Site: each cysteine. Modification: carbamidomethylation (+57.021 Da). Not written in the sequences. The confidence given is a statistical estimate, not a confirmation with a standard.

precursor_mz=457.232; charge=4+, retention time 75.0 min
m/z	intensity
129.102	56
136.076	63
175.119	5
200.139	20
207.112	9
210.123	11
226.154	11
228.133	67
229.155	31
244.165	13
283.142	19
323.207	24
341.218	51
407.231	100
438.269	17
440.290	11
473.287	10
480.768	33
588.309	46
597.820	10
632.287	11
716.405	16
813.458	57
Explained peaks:
y7^2	407.231
internal-VQ	228.133
imm. Y	136.076
y7	813.458
y5	588.309
y8^2	480.768
internal-VQ-CO	200.139
y6	716.405
b6	632.287
internal-PK	226.154
y10^2	597.820
y4	473.287
y1	175.119
Potential peptides:
* KSEASEAYFPKDAVQR [good]
Elemental formula: C80H124N22O27 | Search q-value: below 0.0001

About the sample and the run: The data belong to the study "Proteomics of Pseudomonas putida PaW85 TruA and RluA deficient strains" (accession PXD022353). The sample material stems from Pseudomonas putida KT2440. Proteins were subjected to digestion with trypsin. The instrument in this experiment was LTQ Orbitrap XL.